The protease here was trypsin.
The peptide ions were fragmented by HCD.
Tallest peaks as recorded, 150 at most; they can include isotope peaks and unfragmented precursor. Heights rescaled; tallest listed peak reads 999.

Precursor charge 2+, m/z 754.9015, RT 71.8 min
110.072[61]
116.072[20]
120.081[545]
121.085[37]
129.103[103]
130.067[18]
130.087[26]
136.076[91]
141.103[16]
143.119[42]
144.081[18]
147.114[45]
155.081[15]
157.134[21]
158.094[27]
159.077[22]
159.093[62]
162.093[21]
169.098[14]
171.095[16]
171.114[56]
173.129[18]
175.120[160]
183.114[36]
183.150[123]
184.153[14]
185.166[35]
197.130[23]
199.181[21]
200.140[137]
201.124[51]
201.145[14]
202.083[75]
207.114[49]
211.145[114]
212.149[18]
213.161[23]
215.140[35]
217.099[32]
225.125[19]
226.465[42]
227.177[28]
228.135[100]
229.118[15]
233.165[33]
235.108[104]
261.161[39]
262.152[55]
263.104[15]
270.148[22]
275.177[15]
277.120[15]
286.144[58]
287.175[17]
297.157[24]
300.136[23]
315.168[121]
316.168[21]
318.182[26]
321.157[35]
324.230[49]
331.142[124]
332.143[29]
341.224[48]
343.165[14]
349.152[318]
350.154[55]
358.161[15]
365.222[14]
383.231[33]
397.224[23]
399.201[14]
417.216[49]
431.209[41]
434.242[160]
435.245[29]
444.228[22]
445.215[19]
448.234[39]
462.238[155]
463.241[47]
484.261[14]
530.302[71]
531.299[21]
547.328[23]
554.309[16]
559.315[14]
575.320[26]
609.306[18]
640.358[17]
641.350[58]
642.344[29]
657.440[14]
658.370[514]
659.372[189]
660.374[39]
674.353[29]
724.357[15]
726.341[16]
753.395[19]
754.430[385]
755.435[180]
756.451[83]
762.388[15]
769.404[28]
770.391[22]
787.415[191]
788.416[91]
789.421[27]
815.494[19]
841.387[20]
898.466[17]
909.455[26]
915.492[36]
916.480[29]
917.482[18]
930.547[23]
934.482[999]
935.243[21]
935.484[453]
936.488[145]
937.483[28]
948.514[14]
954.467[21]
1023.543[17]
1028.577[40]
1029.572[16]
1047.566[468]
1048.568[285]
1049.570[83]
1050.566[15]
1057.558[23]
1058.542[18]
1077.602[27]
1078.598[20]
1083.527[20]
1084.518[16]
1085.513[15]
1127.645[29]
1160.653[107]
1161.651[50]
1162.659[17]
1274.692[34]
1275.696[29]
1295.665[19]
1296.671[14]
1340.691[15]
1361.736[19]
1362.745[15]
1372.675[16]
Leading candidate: FSNLIFEPLWSR
Probability: 99%
PTMs: none; Precursor mass error: +4.0 ppm; Explained intensity: 71%; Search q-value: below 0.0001; Neutral mass: 1507.788 Da; Order not fixed by the main ion series: P8-L9
Marked peaks:
y1 175.120
y2 262.152
y3 448.234
y5 658.370
y6 787.415
y7 934.482
y8 1047.566
y9 1160.653
y10 1274.692
y11 1361.736
b2 235.108
b3 349.152
b4 462.238
b5 575.320
y1-NH3 158.094
y3-NH3 431.209
y5-H2O 640.358
y6-H2O 769.404
y6-NH3 770.391
b2-H2O 217.099
b3-H2O 331.142
b4-H2O 444.228
a2 207.114
a3 321.157
a4 434.242
a5 547.328
int(PL-CO) 183.150
int(LI-CO) 199.181
int(NL-CO) 200.140
int(SN) 202.083
int(PL) 211.145
int(LI) 227.177
int(NL) 228.135
int(IF-CO) 233.165
int(IF) 261.161
int(FE) 277.120
int(SNL-H2O) 297.157
int(SNL) 315.168
int(PLW) 397.224
immonium F 120.081
immonium W 159.093
immonium F isotope 121.085
int(PL-CO) isotope 184.153
int(NL-CO) isotope 201.145
int(PL) isotope 212.149
int(SNL) isotope 316.168
b3-H2O isotope 332.143
b3 isotope 350.154
a4 isotope 435.245
b4 isotope 463.241
y5 isotope 659.372
y5 2nd isotope 660.374
y6 isotope 788.416
y6 2nd isotope 789.421
y7 isotope 935.484
y7 2nd isotope 936.488
y7 3rd isotope 937.483
y8 isotope 1048.568
y8 2nd isotope 1049.570
y8 3rd isotope 1050.566
y9 isotope 1161.651
y9 2nd isotope 1162.659
y10 isotope 1275.696
y11 isotope 1362.745